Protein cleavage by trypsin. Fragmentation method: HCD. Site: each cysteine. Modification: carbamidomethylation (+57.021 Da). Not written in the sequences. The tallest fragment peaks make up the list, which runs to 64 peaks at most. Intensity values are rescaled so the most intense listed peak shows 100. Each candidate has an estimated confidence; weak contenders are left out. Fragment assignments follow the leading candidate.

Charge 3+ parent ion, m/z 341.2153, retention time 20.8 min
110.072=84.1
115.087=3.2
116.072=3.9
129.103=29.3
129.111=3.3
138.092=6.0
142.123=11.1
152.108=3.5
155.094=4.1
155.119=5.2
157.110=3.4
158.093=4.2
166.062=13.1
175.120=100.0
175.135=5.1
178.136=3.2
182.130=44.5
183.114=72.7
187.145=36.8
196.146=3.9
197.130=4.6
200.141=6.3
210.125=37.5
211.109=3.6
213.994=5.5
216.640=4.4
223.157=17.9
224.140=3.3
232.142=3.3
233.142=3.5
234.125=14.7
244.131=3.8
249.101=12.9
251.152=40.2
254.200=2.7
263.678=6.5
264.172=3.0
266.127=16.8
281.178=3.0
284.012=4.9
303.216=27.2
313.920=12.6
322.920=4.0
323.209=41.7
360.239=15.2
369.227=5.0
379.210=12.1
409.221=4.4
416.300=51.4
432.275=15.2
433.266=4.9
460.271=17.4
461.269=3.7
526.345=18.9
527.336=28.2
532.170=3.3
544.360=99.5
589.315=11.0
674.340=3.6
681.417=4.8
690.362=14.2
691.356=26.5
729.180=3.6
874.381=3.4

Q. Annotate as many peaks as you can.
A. [(110.072, "immonium H"), (157.110, "y1-18"), (158.093, "y1-17"), (175.120, "y1"), (200.141, "a2"), (210.125, "b2-18"), (211.109, "b2-17"), (223.157, "int LH-28"), (251.152, "int LH"), (264.172, "y4-17(2+)"), (266.127, "int HQ"), (303.216, "y2"), (323.209, "b3-18"), (379.210, "int LHQ"), (416.300, "y3"), (460.271, "b4-18"), (527.336, "y4-17"), (544.360, "y4"), (589.315, "b5-17"), (681.417, "y5")]

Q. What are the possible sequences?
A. {"QVLHQLKR": "99%"}

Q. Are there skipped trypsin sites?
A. Yes, 1: after K7.

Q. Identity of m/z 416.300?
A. It is y3 at m/z 416.300: the last 3 residues (LKR), charge 1+.

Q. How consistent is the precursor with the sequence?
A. Computed m/z 341.2137, giving +4.7 ppm error.

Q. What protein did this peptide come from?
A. Centromere/kinetochore protein zw10 homolog (ZW10, O43264), residues 628 to 635.